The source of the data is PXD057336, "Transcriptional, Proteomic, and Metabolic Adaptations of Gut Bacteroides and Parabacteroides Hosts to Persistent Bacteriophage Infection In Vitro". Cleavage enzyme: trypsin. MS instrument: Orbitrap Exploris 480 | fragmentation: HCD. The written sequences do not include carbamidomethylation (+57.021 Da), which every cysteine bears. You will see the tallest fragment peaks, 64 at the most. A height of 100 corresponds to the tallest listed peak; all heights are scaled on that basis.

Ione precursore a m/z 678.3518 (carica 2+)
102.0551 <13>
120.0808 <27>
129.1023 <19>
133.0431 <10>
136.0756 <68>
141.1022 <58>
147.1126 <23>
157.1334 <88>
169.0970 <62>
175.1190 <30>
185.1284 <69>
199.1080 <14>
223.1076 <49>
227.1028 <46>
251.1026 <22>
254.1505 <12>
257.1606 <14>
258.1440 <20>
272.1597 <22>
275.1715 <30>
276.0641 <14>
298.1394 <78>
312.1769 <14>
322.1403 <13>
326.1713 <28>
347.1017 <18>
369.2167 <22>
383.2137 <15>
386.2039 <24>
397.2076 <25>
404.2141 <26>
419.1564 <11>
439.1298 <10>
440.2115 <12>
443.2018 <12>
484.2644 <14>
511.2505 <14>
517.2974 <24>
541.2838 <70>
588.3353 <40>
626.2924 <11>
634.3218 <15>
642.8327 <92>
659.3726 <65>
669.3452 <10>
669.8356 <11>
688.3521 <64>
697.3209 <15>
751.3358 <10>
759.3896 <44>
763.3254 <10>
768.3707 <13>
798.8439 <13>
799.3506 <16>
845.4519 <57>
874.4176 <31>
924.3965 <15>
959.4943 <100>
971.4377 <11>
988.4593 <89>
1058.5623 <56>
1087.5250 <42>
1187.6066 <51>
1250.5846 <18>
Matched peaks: 147.1126: y_1 +K | 275.1715: y_2 +Q | 404.2141: y_3 +E | 517.2974: y_4 +I | 588.3353: y_5 +A | 659.3726: y_6 +A | 845.4519: y_7 +W | 959.4943: y_8 +N | 1058.5623: y_9 +V | 1187.6066: y_10 +E | 642.8327: y_11++ +P | 169.0970: b_2 +AP | 298.1394: b_3 +E | 397.2076: b_4 +V | 511.2505: b_5 +N | 768.3707: b_7 +WA | 129.1023: y_1-H2O | 257.1606: y_2-H2O | 258.1440: y_2-NH3 | 386.2039: y_3-H2O | 634.3218: y_11-NH3++ | 751.3358: b_7-NH3 | 141.1022: a_2 | 669.3452: parent-H2O++ | 669.8356: parent-NH3++ | 199.1080: int. PE-CO | 227.1028: int. PE | 326.1713: int. PEV | 440.2115: int. PEVN | 443.2018: int. NWAA | 626.2924: int. PEVNW | 102.0551: imm(E)
Interpretation: APEVNWAAIEQK
P(correct): 0.99
Runners-up: nothing close
Mods: none; Calculated mass: 1354.6881 Da; Mass error: +0.7 ppm; Intensity explained: 53%; Backbone bonds with an ion: 11 of 11; Precursor neutral mass: 1354.689 Da; Order not fixed by the main ion series: none
Likely co-fragmented peptide: LASYADCYVNDAFGTAHR, charge 3, m/z 677.64; its peaks: 175.1190: y_1 | 185.1284: b_2 | 272.1597: b_3 | 312.1769: y_2 | 383.2137: y_3 | 484.2644: y_4 | 541.2838: y_5 | 688.3521: y_6 | 759.3896: y_7 | 874.4176: y_8 | 988.4593: y_9 | 1087.5250: y_10 | 1250.5846: y_11